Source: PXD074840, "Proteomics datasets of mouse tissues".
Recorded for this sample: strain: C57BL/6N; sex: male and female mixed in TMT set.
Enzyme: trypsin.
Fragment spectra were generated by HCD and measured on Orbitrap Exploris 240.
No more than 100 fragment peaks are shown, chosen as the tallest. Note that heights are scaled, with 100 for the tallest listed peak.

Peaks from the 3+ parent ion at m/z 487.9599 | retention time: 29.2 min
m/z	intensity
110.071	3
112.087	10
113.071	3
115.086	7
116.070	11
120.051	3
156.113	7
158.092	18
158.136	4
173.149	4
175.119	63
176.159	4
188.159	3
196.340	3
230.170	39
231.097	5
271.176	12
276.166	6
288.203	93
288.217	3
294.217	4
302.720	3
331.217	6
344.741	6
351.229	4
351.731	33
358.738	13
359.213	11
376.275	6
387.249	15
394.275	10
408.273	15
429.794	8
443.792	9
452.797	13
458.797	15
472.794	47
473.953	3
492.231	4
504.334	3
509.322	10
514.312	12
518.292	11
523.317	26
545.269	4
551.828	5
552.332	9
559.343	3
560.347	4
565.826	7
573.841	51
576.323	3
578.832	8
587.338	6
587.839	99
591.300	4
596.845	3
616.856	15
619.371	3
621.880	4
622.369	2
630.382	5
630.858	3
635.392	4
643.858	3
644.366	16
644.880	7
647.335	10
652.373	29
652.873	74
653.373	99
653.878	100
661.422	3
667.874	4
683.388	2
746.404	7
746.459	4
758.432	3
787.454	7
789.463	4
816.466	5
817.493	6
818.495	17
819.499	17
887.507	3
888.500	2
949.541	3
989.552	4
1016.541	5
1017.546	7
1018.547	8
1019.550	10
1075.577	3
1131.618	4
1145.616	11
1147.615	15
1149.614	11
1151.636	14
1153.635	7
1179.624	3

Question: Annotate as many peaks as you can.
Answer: y1 +R 175.119; y2 +L 288.203; y4 +TE 518.292; y5 +E 647.335; y6 +V 746.404; y7^2+ +K[TMT6plex] 552.332; b1 +[TMT6plex]-E 359.213; b2^2+ +K[TMT6plex] 358.738; b3^2+ +V 408.273; b4^2+ +E 472.794; b5^2+ +T 523.317; b6^2+ +E 587.839; y1-NH3 158.092; y2-NH3 271.176; b5-H2O^2+ 514.312; b6-H2O^2+ 578.832; a1 331.217; immonium R-NH3 112.087; whole tag 230.170

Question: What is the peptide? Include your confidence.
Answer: [TMT6plex]-EK[TMT6plex]VETELR, almost certain

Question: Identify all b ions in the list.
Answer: b1, b2, b3, b4, b5 and b6.

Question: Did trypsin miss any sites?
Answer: Cleavage did not occur after K2; the total is 1.

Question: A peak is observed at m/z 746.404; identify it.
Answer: That's y6 at m/z 746.404, in other words the last 6 residues (VETELR), charge 1+.

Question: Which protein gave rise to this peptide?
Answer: 14-3-3 protein sigma (Sfn, O70456), residues 86 to 93.